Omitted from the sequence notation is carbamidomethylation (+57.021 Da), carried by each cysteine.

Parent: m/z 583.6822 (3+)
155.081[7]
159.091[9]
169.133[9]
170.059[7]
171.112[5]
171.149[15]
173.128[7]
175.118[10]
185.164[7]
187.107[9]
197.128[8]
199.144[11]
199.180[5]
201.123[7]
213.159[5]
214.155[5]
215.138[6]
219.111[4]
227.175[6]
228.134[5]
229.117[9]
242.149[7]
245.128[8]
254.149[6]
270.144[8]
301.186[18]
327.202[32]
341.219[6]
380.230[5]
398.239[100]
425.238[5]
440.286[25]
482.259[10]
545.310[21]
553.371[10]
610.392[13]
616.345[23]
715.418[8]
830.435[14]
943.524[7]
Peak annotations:
  301.186 y3
  398.239 y4
  545.310 y5
  616.345 y6
  715.418 y7
  830.435 y8
  943.524 y9
  199.144 b2
  327.202 b3
  440.286 b4
  553.371 b5
  610.392 b6
  187.107 y2-NH3
  380.230 y4-H2O
  171.149 a2
  155.081 internal GP
  169.133 internal PV-CO
  171.112 internal IG
  185.164 internal VL-CO
  197.128 internal PV
  199.180 internal II-CO
  201.123 internal LD-CO
  213.159 internal VL
  214.155 internal QI-CO
  219.111 internal AF
  227.175 internal II
  228.134 internal VQ
  229.117 internal LD
  242.149 internal QI
  245.128 internal FP
  254.149 internal GPV
  341.219 internal VQI
  425.238 internal PVLD
Rank 1: VVQIIGPVLDVAFPPGK
Match probability: 99%
Modified residues: none
Monoisotopic mass: 1748.0236 Da
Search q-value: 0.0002
Residues whose order the peaks leave open: P7-V8, P15-K17

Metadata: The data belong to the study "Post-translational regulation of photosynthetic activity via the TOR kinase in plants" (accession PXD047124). The sample derives from Nicotiana benthamiana. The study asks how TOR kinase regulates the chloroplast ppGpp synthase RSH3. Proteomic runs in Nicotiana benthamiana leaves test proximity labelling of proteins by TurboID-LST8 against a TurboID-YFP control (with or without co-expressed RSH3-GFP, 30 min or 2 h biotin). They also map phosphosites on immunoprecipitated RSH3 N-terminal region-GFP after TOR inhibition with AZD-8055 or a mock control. The proteins underwent trypsin digestion. Which instrument and fragmentation? Q Exactive and HCD.